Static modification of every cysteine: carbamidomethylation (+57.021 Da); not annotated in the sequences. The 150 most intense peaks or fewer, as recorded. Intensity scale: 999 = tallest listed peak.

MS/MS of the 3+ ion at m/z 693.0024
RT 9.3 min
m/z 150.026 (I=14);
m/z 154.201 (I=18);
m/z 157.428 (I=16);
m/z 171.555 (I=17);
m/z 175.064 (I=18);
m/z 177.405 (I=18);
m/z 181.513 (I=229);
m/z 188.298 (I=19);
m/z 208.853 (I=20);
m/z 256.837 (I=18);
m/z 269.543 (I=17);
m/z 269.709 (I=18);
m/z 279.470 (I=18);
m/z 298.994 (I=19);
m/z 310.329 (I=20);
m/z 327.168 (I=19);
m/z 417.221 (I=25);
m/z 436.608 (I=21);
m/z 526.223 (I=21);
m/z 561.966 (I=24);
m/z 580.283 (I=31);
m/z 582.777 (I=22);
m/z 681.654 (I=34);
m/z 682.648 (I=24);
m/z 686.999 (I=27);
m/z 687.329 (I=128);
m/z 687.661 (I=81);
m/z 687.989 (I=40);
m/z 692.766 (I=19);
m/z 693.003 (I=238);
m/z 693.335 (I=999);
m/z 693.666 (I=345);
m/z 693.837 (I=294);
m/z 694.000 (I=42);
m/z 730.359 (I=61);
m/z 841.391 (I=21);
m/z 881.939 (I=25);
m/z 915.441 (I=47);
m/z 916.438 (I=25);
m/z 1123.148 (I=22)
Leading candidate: EANHKPQQTQGQGQQGAGGR
Conf.: probable
Other possibilities: nothing close
Modified residues: none
Elemental formula: C82H133N33O31
Monoisotopic mass: 2075.9845 Da
Precursor error: +0.4 ppm
Matched intensity: 24%
Protein's organism: Chlamydomonas reinhardtii
Labelled peaks: y5 = 417.221, b5 = 580.283, p-H2O+++ = 686.999, p-NH3+++ = 687.329, p-NH3+++ 13C = 687.661, p-NH3+++ 13C2 = 687.989, p+++ = 693.003, y8 = 730.359, y9-NH3 = 841.391, y17++ = 881.939, y10 = 915.441, y10 13C = 916.438

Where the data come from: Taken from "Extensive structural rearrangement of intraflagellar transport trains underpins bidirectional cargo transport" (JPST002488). Sample organism: Chlamydomonas reinhardtii. Sample details: strain: CC-4422 (dhc1b-3, mt+); genotype: dhc1b-3 temperature-sensitive dynein-2 heavy chain mutant; material: cilia; treatment: 34 °C for 10 hours, in situ DSSO cross-linking; medium: Tris-acetate-phosphate (TAP); extract: DSSO cross-linked peptides, size exclusion chromatography fraction; fraction: SEC B12. The digesting enzyme was trypsin. Instrument = Orbitrap Eclipse.